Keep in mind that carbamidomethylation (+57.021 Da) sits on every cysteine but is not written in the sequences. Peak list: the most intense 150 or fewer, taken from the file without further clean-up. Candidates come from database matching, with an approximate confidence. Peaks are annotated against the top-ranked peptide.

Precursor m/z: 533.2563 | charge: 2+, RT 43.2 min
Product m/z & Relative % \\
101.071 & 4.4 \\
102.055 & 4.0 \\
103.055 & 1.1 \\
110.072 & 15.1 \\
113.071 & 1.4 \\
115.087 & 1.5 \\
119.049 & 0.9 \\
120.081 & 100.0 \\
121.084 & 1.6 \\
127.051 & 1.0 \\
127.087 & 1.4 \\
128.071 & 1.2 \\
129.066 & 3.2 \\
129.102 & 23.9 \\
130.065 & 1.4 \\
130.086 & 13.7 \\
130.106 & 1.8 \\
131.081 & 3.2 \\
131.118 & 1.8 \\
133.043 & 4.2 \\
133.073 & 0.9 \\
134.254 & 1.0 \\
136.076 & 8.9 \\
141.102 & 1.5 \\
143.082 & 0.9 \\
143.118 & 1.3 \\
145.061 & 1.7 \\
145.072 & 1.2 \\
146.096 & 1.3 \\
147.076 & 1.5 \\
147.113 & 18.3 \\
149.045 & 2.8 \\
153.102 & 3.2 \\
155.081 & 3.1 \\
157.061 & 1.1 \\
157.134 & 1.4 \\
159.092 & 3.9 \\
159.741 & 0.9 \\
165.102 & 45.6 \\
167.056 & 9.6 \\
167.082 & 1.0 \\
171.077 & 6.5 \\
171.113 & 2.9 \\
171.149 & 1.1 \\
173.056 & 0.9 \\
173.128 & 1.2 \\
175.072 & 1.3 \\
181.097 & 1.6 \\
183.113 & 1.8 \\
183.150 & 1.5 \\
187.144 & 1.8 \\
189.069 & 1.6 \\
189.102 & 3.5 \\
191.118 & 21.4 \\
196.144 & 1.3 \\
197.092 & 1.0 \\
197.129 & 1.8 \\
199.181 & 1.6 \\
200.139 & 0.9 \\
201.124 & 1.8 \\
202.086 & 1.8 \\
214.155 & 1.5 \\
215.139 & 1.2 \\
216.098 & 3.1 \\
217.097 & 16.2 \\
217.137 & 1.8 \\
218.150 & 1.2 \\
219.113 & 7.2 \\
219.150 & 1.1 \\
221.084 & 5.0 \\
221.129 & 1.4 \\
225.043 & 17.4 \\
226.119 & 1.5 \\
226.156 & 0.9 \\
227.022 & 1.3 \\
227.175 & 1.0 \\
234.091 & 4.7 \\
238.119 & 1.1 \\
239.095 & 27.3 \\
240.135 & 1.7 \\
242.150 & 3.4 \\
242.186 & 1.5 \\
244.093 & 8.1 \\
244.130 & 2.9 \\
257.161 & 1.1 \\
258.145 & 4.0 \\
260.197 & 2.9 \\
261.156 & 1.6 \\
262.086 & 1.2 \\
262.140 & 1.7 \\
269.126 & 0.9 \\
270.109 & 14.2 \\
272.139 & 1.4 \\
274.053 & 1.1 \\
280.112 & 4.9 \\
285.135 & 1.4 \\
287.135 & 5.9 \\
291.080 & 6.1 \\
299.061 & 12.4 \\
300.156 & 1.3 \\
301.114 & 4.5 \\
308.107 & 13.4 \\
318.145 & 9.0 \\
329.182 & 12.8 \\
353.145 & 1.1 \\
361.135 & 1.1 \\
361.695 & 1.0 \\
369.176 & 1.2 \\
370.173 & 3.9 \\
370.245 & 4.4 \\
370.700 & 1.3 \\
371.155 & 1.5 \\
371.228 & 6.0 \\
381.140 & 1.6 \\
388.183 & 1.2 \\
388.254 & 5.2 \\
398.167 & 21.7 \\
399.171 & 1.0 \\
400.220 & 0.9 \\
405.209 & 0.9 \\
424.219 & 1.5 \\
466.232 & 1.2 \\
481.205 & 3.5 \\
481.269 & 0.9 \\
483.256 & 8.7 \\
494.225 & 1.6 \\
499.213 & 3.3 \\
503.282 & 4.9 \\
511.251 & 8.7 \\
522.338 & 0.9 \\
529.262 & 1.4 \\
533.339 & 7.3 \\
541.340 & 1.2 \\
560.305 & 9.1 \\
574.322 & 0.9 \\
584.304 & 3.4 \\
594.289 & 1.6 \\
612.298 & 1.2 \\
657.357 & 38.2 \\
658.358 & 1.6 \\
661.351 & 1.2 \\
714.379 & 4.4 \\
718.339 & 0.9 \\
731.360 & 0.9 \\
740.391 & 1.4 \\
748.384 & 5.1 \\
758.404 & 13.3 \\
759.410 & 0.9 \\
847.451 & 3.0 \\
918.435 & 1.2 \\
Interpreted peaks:
mz,ion
101.071,immonium Q
120.081,immonium F
121.084,immonium F M+1
129.102,y1-H2O
130.086,y1-NH3
130.106,y1-H2O M+1
133.043,immonium C(cam)
147.113,y1
242.186,y2-H2O
260.197,y2
270.109,int. PGD
272.139,y5-NH3(2+)
280.112,a2
301.114,int. GDQ
308.107,b2
329.182,y6(2+)
370.245,y3-H2O
370.700,y7-H2O(2+)
371.155,int. TPGD
371.228,y3-NH3
388.254,y3
398.167,int. PGDQ
399.171,int. PGDQ M+1
503.282,y4
511.251,int. PGDQI
560.305,y5
657.357,y6
658.358,y6 M+1
740.391,y7-H2O
758.404,y7
759.410,y7 M+1
918.435,y8
Proposed peptide: FCTPGDQIK - 99%
Calculated mass: 1064.4961 Da
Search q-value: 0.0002
Protein: Protein mono-ADP-ribosyltransferase PARP4 (Parp4, E9PYK3)
Location: 557-565
Neutral mass: 1064.498 Da
Order taken from the database: none

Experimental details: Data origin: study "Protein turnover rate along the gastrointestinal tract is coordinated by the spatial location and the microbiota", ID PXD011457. The sample derives from Mus musculus. Sample details: fraction: SAX fraction pH 11. The digestion used trypsin. Note that fragmentation was by HCD.